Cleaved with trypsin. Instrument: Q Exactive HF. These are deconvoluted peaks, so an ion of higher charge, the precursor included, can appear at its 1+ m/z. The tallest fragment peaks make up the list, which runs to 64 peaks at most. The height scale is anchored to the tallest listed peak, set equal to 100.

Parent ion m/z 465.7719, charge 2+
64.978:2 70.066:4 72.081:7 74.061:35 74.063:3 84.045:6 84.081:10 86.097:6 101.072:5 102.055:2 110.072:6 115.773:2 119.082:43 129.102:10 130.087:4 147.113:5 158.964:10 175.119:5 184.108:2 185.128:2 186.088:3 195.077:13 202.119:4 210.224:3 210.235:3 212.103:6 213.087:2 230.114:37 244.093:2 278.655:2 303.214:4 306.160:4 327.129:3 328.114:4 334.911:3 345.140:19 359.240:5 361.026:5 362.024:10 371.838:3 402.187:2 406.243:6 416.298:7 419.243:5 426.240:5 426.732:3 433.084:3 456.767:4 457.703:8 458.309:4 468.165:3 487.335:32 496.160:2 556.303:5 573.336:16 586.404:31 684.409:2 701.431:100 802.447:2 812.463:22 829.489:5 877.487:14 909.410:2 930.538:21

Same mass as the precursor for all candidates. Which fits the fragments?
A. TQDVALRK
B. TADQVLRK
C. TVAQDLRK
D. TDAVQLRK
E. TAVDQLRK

Candidate A. b and y ion matches: 9 for A, 4 for B, 4 for C, 4 for D and 4 for E.

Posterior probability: 99%
Annotation: V immonium (72.081), a1 (74.061), Q-NH3 immonium (84.045), K-NH3 immonium (84.081), L/I immonium (86.097), Q immonium (101.072), y1-H2O (129.102), y1-NH3 (130.087), y1 (147.113), internal-AL (185.128), a2 (202.119), b2-H2O (212.103), b2-NH3 (213.087), b2 (230.114), internal-QD (244.093), y2 (303.214), b3-H2O (327.129), b3-NH3 (328.114), b3 (345.140), y7-H2O 2+ (406.243), y3 (416.298), precursor-H2O 2+ (456.767), y4 (487.335), y5 (586.404), y6-NH3 (684.409), y6 (701.431), y7-NH3 (812.463), y7 (829.489), precursor (930.538)